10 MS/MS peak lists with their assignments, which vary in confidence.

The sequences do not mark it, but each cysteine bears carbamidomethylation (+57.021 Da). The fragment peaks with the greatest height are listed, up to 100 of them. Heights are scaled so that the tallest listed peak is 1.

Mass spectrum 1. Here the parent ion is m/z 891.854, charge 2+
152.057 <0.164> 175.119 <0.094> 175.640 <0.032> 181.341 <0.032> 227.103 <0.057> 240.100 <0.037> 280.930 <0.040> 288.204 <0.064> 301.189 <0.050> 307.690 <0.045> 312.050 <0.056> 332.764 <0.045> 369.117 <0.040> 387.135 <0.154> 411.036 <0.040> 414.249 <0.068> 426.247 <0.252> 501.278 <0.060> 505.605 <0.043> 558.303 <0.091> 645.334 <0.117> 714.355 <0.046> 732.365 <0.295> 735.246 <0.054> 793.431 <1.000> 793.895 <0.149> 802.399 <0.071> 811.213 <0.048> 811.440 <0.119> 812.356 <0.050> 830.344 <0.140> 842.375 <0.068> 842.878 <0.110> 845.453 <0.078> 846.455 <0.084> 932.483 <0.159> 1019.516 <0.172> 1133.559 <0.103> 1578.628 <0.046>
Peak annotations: 175.119 (y1 +R), 288.204 (y2 +L), 830.344 (y8), 414.249 (y4-H3PO4), 501.278 (y5-H3PO4), 558.303 (y6-H3PO4), 645.334 (y7-H3PO4), 732.365 (y8-H3PO4), 812.356 (y8-H2O), 845.453 (y9-H3PO4), 932.483 (y10-H3PO4), 1019.516 (y11-H3PO4), 1133.559 (y12-H3PO4), 240.100 (b2-H2O), 387.135 (b3-H2O), 735.246 (b6-H2O), 842.878 (precursor-H3PO4 2+), 846.455 (y9-H3PO4 isotope)
Call: EQM(+15.99)M(+15.99)NSSISSGSGS(+79.97)LR - likely or EQM(+15.99)M(+15.99)NSSISSGS(+79.97)GSLR - long shot
Localization is not certain.
Precursor neutral mass: 1781.693 Da

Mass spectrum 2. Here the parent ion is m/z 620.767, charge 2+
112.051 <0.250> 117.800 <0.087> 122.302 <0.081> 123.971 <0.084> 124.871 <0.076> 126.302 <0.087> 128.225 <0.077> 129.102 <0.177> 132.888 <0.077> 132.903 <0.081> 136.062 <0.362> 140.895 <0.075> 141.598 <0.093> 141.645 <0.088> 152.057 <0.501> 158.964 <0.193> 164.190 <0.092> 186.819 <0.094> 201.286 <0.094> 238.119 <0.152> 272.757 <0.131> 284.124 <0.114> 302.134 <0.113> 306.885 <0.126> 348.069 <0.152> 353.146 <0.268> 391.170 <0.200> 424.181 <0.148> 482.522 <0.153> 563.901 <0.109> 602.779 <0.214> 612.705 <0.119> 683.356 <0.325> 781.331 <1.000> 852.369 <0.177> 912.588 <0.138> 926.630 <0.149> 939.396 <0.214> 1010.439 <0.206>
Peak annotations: nothing assigned
Call: not identified
Precursor neutral mass: 1239.519 Da

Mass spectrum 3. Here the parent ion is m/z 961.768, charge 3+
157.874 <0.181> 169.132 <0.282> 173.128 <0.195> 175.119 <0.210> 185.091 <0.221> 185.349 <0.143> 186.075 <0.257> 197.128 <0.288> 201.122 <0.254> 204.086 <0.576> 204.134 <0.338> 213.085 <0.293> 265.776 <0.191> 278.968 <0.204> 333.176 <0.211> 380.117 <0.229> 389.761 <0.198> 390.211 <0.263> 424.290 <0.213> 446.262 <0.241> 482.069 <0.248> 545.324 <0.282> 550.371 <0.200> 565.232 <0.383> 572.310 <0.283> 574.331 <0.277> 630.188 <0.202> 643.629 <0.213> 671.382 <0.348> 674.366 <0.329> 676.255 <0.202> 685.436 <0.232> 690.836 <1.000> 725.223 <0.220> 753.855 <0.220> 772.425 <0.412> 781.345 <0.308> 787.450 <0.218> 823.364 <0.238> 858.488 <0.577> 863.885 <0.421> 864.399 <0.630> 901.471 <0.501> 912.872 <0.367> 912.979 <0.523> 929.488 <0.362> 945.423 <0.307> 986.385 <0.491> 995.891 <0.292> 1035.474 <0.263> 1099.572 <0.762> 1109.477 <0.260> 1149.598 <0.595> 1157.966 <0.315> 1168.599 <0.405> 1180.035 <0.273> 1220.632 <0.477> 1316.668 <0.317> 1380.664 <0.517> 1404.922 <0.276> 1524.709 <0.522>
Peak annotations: nothing assigned
Call: unassigned
Precursor neutral mass: 2882.282 Da

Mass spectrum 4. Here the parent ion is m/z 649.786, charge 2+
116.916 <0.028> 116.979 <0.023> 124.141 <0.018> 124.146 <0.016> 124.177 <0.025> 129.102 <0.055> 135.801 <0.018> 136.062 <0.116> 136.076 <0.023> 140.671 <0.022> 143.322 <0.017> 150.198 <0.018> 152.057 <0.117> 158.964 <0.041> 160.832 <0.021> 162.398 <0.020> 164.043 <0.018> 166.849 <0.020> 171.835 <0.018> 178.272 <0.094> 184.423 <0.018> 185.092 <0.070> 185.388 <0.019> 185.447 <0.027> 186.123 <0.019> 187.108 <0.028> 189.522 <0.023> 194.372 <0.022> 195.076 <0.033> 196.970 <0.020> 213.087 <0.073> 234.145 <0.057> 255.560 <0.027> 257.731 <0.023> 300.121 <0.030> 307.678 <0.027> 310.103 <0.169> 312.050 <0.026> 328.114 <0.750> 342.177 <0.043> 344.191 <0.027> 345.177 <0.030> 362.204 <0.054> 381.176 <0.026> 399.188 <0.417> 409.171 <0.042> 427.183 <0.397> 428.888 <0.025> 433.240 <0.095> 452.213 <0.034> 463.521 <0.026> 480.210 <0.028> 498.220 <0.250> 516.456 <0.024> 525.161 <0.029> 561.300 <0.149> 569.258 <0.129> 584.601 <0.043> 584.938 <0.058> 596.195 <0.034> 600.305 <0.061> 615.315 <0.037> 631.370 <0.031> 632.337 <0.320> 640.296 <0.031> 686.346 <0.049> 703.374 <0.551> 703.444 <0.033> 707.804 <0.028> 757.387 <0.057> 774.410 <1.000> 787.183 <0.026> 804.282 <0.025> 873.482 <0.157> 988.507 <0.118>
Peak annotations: 234.145 (y2 +SK), 362.204 (y3 +Q), 433.240 (y4 +A), 561.300 (y5 +Q), 632.337 (y6 +A), 703.374 (y7 +A), 774.410 (y8 +A), 873.482 (y9 +V), 988.507 (y10 +D), 525.161 (b4), 596.195 (b5 +A), 129.102 (y1-H2O), 344.191 (y3-H2O), 345.177 (y3-NH3), 615.315 (y6-NH3), 686.346 (y7-NH3), 757.387 (y8-NH3), 213.087 (b2-H3PO4), 328.114 (b3-H3PO4), 427.183 (b4-H3PO4), 498.220 (b5-H3PO4), 569.258 (b6-H3PO4), 640.296 (b7-H3PO4), 342.177 (AAAQ internal)
Call: (+42.01)-S(+79.97)TDVAAAQAQSK - toss-up or (+42.01)-ST(+79.97)DVAAAQAQSK - toss-up
Localization is not certain.
Precursor neutral mass: 1297.557 Da

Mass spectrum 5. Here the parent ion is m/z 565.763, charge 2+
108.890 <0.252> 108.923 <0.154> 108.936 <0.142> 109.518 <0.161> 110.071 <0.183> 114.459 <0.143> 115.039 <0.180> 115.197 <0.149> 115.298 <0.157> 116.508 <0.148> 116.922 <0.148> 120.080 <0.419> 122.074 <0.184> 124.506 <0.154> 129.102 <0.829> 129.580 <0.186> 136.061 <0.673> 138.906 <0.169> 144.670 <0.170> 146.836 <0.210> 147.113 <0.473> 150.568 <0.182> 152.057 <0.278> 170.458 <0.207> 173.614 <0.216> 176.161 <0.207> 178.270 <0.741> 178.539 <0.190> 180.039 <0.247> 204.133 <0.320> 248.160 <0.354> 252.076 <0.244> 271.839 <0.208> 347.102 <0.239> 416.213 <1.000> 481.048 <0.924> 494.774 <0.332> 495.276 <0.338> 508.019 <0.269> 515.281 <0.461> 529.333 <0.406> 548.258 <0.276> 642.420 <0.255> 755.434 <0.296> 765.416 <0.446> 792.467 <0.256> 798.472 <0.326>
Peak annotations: nothing assigned
Call: none found
Precursor neutral mass: 1129.511 Da

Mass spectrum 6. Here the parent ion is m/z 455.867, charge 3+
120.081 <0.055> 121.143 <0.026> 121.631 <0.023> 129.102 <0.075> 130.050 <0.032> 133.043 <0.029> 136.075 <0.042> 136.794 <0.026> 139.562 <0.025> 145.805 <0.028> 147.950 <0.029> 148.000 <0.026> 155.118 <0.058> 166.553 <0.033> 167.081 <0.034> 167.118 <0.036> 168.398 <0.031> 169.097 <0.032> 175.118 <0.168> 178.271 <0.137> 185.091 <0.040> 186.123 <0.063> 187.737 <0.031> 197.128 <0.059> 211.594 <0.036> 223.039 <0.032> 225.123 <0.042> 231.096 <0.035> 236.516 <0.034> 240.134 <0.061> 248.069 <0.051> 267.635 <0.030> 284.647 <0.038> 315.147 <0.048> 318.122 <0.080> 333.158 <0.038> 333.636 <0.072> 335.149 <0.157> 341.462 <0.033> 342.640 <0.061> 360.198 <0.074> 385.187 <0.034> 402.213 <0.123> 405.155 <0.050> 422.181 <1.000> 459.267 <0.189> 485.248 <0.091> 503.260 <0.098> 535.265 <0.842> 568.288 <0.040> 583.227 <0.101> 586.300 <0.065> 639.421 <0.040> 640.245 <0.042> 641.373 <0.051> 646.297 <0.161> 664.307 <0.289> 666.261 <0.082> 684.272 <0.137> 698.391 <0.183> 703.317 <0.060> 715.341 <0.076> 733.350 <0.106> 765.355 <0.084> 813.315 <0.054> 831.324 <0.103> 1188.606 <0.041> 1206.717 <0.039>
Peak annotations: 175.118 (y1 +R), 335.149 (y2 +C), 422.181 (y3 +S), 211.594 (y3 2+), 535.265 (y4 +L), 664.307 (y5 +E), 765.355 (y6 +T), 186.123 (b2 +KG), 831.324 (b7), 318.122 (y2-NH3), 405.155 (y3-NH3), 646.297 (y5-H2O), 169.097 (b2-NH3), 402.213 (b4-H3PO4), 503.260 (b5-H3PO4), 583.227 (b5-H2O), 684.272 (b6-H2O), 342.640 (b6-H2O 2+), 733.350 (b7-H3PO4), 813.315 (b7-H2O), 231.096 (TE internal), 248.069 (SC internal), 120.081 (F immonium), 133.043 (C(cam) immonium)
Call: KGS(+79.97)FTTELSCR - near certain
Modifications: phosphorylation on S3
Theoretical neutral mass: 1364.5796 Da
Cleavages seen: 7 of 10
Precursor neutral mass: 1364.579 Da

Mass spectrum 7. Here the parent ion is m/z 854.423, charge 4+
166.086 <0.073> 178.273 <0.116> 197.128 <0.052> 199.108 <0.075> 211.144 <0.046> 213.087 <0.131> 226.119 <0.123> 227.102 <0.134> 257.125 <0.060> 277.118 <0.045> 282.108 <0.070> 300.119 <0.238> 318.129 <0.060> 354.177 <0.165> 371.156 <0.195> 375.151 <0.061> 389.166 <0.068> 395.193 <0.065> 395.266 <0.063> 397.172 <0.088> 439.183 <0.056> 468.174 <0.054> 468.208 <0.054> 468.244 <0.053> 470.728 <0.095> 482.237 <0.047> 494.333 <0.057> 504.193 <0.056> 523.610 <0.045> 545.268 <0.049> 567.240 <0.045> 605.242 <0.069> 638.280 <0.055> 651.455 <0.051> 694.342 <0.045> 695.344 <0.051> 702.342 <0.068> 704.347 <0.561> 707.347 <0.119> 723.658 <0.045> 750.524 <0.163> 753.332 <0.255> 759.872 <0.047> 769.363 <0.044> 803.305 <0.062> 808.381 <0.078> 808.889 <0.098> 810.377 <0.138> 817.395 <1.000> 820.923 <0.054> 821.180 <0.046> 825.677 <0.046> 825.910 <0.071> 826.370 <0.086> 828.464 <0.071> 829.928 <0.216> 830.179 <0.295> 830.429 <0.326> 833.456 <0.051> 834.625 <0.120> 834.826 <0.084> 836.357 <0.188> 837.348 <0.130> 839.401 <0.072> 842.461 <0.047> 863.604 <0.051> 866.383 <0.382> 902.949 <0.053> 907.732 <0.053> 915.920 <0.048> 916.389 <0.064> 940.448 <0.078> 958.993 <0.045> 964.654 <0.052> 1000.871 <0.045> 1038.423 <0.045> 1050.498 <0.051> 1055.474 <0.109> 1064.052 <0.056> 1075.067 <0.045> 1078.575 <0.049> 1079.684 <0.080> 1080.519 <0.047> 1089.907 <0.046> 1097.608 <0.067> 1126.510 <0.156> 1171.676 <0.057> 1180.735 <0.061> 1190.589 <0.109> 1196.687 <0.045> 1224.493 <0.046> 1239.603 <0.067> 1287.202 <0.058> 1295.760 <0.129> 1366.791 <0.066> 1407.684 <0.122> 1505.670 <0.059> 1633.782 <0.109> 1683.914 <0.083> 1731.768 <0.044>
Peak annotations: 1038.423 (y8), 1224.493 (y10 +AD), 1505.670 (y13 +PAL), 753.332 (y13 2+), 1731.768 (y15 +PE), 866.383 (y15 2+), 915.920 (y16 2+ +V), 318.129 (b3 +(+42.01)-STS), 389.166 (b4 +A), 504.193 (b5 +D), 605.242 (b6 +T), 1190.589 (b11), 1683.914 (b16), 842.461 (b16 2+), 702.342 (y6-H3PO4), 839.401 (y7-H3PO4), 940.448 (y8-H3PO4), 470.728 (y8-H3PO4 2+), 1055.474 (y9-H3PO4), 1126.510 (y10-H3PO4), 1239.603 (y11-H3PO4), 1407.684 (y13-H3PO4), 704.347 (y13-H3PO4 2+), 1633.782 (y15-H3PO4), 817.395 (y15-H3PO4 2+), 958.993 (y18-H3PO4 2+), 1064.052 (y20-H3PO4 2+), 213.087 (b2-H2O), 300.119 (b3-H2O), 371.156 (b4-H2O), 803.305 (b8-H2O), 916.389 (b9-H2O), 833.456 (b16-H2O 2+), 829.928 (precursor-H3PO4 4+), 197.128 (VP internal), 199.108 (PE-CO internal), 211.144 (PI internal), 227.102 (PE internal), 375.151 (TSAD internal), 395.193 (PEPA internal), 395.266 (PILA internal), 468.244 (PALAD internal), 494.333 (PILAV internal), 830.179 (precursor-H3PO4 4+ isotope), 830.429 (precursor-H3PO4 4+ 2nd isotope)
Call: (+42.01)-STSADTDTIKKPILAVPEPALADTHS(+79.97)EEISR - toss-up or (+42.01)-STSADTDTIKKPILAVPEPALADTHSEEIS(+79.97)R - toss-up or (+42.01)-STSADTDTIKKPILAVPEPALADT(+79.97)HSEEISR - long shot
Localization is not certain.
Precursor neutral mass: 3413.663 Da

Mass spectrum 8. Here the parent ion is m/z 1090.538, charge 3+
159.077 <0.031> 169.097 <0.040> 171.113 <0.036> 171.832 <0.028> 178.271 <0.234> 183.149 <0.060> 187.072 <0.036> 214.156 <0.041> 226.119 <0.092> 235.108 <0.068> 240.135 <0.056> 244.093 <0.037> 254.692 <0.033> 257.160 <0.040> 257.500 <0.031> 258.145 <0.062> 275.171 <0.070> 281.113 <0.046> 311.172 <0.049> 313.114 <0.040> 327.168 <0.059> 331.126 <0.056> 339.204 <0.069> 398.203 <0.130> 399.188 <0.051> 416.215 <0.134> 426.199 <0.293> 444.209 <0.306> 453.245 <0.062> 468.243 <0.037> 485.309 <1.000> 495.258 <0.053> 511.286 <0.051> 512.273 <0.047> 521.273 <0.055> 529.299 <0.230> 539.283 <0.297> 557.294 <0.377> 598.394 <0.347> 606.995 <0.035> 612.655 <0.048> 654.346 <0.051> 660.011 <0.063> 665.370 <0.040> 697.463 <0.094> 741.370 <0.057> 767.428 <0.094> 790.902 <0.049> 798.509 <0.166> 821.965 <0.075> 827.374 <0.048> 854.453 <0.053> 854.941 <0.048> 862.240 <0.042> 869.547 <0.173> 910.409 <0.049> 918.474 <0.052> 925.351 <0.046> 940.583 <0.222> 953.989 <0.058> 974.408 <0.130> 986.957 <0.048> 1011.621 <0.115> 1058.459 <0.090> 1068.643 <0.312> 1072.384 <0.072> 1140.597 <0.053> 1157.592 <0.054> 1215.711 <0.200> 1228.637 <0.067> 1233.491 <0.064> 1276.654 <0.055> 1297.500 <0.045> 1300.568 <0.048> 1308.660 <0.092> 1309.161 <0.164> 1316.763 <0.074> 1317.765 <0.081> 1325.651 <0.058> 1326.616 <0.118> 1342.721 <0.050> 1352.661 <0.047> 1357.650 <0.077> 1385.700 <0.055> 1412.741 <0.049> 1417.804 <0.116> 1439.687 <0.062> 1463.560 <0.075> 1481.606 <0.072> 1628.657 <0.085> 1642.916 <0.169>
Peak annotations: 275.171 (y2 +QK), 485.309 (y4 +PL), 598.394 (y5 +L), 697.463 (y6 +V), 798.509 (y7 +T), 869.547 (y8 +A), 940.583 (y9 +A), 1011.621 (y10 +A), 1068.643 (y11 +G), 1215.711 (y12 +F), 1316.763 (y13 +T), 1417.804 (y14 +T), 1642.916 (y16 +PQ), 821.965 (y16 2+), 1357.650 (y26 2+), 159.077 (b2 +TG), 257.160 (y2-H2O), 258.145 (y2-NH3), 1308.660 (y26-H3PO4 2+), 1325.651 (y26-CH4SO 2+), 313.114 (b4-NH3), 426.199 (b5-NH3), 539.283 (b6-NH3), 171.113 (GL internal), 226.119 (PQ internal), 327.168 (PQT internal), 339.204 (PLQ internal), 1309.161 (y26-H3PO4 2+ isotope), 1317.765 (y13 isotope)
Call: TGNGLIPIS(+79.97)NTGGAM(+15.99)M(+15.99)PQTTFGAAATVLPLQK - likely or TGNGLIPISNT(+79.97)GGAM(+15.99)M(+15.99)PQTTFGAAATVLPLQK - long shot
Localization is not certain.
Precursor neutral mass: 3268.592 Da

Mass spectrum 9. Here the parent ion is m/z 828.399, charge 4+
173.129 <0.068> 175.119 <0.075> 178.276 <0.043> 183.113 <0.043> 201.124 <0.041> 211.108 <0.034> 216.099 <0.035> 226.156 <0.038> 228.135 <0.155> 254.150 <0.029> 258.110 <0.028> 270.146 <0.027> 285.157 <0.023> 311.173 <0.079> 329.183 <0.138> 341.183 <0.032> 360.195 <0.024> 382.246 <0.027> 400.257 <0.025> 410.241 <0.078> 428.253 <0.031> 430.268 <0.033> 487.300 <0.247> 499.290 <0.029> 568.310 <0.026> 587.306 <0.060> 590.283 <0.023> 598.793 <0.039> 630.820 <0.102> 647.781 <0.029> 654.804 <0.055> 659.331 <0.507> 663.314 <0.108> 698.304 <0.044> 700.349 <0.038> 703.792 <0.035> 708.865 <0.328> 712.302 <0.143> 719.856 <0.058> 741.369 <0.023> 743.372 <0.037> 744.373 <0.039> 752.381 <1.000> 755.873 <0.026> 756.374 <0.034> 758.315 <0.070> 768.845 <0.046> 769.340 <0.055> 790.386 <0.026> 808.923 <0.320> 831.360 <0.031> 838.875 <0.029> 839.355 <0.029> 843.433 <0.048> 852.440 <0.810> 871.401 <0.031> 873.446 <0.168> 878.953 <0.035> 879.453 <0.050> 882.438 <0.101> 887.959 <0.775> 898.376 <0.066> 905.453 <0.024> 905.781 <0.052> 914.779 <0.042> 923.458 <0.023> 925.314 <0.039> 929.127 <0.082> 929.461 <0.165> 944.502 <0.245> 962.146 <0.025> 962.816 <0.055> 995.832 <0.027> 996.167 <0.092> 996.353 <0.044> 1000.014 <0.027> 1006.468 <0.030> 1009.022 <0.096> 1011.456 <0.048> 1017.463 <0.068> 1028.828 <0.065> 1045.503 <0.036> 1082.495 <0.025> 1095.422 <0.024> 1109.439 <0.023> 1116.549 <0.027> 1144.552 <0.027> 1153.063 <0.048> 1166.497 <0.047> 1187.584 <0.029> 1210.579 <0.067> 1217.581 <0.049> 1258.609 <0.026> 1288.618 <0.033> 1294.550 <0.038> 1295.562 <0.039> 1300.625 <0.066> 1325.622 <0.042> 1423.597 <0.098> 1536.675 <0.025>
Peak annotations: 175.119 (y1 +R), 487.300 (y4 +LQA), 873.446 (y8), 587.306 (y11 2+ +GSR), 630.820 (y12 2+ +S), 659.331 (y13 2+ +G), 708.865 (y14 2+ +V), 752.381 (y15 2+ +S), 808.923 (y16 2+ +I), 852.440 (y17 2+ +S), 887.959 (y18 2+ +A), 944.502 (y19 2+ +L), 1009.022 (y20 2+ +E), 1153.063 (y22 2+ +CQ), 1210.579 (y23 2+ +D), 882.438 (y25 3+ +PK), 228.135 (b2 +LN), 329.183 (b3 +T), 428.253 (b4 +V), 499.290 (b5 +A), 1006.468 (b9), 1166.497 (b10 +C), 1294.550 (b11 +Q), 647.781 (b11 2+), 1423.597 (b12 +E), 712.302 (b12 2+), 1536.675 (b13 +L), 768.845 (b13 2+), 1300.625 (y13-NH3), 700.349 (y14-NH3 2+), 743.372 (y15-H2O 2+), 843.433 (y17-H2O 2+), 878.953 (y18-H2O 2+), 879.453 (y18-NH3 2+), 1000.014 (y20-H2O 2+), 1144.552 (y22-NH3 2+), 211.108 (b2-NH3), 311.173 (b3-H2O), 410.241 (b4-H2O), 568.310 (b6-H3PO4), 598.793 (b11-H3PO4 2+), 1325.622 (b12-H3PO4), 663.314 (b12-H3PO4 2+), 703.792 (b12-NH3 2+), 719.856 (b13-H3PO4 2+), 838.875 (b15-H2O 2+), 1017.463 (b19-NH3 2+), 400.257 (a4), 173.129 (TV-CO internal), 183.113 (TV-H2O internal), 201.124 (TV internal), 216.099 (NT internal), 226.156 (PK internal), 258.110 (QE internal), 341.183 (PKD internal), 758.315 (PKDCQE internal), 769.340 (b13 2+ isotope), 1295.562 (b11 isotope)
Call: LNTVAS(+79.97)PKDCQELASISVGSGSRPSSDLQAR - near certain
Modifications: phosphorylation on S6
Theoretical neutral mass: 3309.5660 Da
Cleavages seen: 21 of 30
Precursor neutral mass: 3309.567 Da

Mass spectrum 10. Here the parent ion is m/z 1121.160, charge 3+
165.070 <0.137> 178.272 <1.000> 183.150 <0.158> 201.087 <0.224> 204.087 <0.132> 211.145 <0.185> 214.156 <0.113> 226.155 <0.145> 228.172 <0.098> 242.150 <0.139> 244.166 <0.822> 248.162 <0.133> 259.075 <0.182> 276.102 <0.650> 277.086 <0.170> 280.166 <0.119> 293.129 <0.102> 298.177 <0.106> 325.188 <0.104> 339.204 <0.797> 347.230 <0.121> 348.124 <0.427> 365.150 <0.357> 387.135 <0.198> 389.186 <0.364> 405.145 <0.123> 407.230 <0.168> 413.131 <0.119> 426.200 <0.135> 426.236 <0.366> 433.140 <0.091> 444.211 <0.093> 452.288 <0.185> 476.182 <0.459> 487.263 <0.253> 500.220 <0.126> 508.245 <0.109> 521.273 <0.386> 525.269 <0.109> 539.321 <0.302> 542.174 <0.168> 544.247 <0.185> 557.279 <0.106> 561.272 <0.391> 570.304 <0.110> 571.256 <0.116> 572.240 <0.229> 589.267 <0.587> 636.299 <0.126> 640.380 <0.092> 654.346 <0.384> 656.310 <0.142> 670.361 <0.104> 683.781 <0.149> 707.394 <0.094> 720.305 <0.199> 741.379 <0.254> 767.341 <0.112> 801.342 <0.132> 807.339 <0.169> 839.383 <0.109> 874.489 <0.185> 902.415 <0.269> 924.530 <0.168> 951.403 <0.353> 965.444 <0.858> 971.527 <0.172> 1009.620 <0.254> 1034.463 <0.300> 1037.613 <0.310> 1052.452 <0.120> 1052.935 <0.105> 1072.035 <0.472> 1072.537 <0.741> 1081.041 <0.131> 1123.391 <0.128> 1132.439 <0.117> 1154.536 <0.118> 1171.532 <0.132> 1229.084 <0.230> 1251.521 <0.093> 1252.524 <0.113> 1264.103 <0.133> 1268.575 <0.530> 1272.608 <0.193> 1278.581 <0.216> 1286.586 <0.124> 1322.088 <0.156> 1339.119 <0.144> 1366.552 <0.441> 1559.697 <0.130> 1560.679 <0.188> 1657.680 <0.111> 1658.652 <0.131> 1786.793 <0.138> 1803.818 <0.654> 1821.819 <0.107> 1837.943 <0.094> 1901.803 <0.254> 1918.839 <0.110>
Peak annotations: 244.166 (y2 +PK), 407.230 (y3 +Y), 521.273 (y4 +N), 636.299 (y5 +D), 767.341 (y6 +M), 965.444 (y8 +PT), 1132.439 (y9 +S(+79.97)), 1366.552 (y11 +PH), 683.781 (y11 2+), 1657.680 (y14 +GSF), 1901.803 (y16 +PF), 951.403 (y16 2+), 201.087 (b2 +AE), 348.124 (b3 +M(+15.99)), 476.182 (b4 +Q), 589.267 (b5 +L), 720.305 (b6 +M), 807.339 (b7 +S), 226.155 (y2-H2O), 1034.463 (y9-H3PO4), 1171.532 (y10-H3PO4), 1268.575 (y11-H3PO4), 1803.818 (y16-H3PO4), 902.415 (y16-H3PO4 2+), 1918.839 (y17-H3PO4), 1229.084 (y22-H3PO4 2+), 1272.608 (y23-H3PO4 2+), 525.269 (b5-CH4SO), 571.256 (b5-H2O), 572.240 (b5-NH3), 656.310 (b6-CH4SO), 561.272 (a5), 183.150 (PL-CO internal), 211.145 (PL internal), 214.156 (QL-CO internal), 242.150 (QL internal), 259.075 (EM(+15.99)-H2O internal), 276.102 (M(+15.99)Q internal), 277.086 (EM(+15.99) internal), 280.166 (SPL-H2O internal), 298.177 (SPL internal), 339.204 (PLQ internal), 387.135 (EM(+15.99)Q-H2O internal), 389.186 (M(+15.99)QL internal), 405.145 (EM(+15.99)Q internal), 426.236 (SPLQ internal), 444.211 (QISD internal), 452.288 (PLQI internal), 539.321 (PLQIS internal), 654.346 (PLQISD internal)
Call: AEM(+15.99)QLMSPLQISDPFGSFPHS(+79.97)PTMDNYPK - near certain
Modifications: oxidation on M3 and phosphorylation on S21
Theoretical neutral mass: 3360.4542 Da
Cleavages seen: 16 of 28
Precursor neutral mass: 3360.458 Da

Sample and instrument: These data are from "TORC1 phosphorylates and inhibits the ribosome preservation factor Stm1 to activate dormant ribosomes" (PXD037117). Species listed for the study: Saccharomyces cerevisiae and Homo sapiens. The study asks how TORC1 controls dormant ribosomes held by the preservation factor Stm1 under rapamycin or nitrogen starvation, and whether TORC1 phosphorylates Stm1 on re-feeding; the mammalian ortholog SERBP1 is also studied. Instrument of acquisition: Orbitrap Fusion Lumos.